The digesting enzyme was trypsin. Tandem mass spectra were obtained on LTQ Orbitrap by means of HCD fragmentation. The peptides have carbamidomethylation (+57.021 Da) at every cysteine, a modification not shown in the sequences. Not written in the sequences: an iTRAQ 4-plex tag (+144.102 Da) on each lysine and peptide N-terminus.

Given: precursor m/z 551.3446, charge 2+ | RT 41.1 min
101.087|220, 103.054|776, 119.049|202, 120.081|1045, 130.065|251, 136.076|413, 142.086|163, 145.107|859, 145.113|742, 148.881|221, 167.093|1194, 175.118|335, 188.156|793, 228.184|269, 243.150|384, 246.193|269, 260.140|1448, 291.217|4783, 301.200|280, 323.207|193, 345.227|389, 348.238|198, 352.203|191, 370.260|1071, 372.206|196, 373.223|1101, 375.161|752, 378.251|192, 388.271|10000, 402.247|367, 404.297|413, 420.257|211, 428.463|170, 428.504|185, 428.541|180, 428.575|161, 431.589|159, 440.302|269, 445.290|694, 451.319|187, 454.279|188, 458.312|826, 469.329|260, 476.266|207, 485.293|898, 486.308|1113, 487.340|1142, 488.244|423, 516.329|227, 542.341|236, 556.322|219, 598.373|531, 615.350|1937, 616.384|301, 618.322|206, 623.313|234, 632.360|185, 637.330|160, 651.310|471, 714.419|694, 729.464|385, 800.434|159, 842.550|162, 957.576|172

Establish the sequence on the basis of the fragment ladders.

Precursor at m/z 551.3446 and 2+, hence neutral mass 1100.675 Da.

We read the y series from the C-terminus, starting from water plus a proton (19.018):
y1 291.217: +272.199 = K(+144.10)
y2 388.271: +97.054 = P
y3 487.340: +99.069 = V
y4 616.384: +129.044 = E
y5 729.464: +113.080 = L/I
y6 842.550: +113.086 = L/I
Intact peptide (MH+) less the final y ion: 259.13 = D with the terminal +144.10

b ions, from the N-terminus, starting at a proton (1.007):
b1 260.140: +259.133 = D with the terminal +144.10
b2 373.223: +113.083 = L/I
b3 486.308: +113.085 = L/I
b4 615.350: +129.042 = E
b5 714.419: +99.069 = V
Last b ion to MH+ minus water: 369.25 = a gap (could be K(+144.10) + P, in either order)

Assigned peptide DLLEVPK, theoretical mass 1100.668 Da. Note that the steps do not separate L from I.

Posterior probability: 0.99
Ions assigned:
* 388.271 = y2
* 291.217 = y1
* 615.350 = b4
* 260.140 = b1
* 487.340 = y3
* 486.308 = b3
* 373.223 = b2
* 370.260 = y2-18
* 458.312 = a3
* 714.419 = b5
* 598.373 = y4-18
* 345.227 = a2
* 729.464 = y5
* 616.384 = y4
* 469.329 = y3-18
* 542.341 = precursor-18(2+)
* 842.550 = y6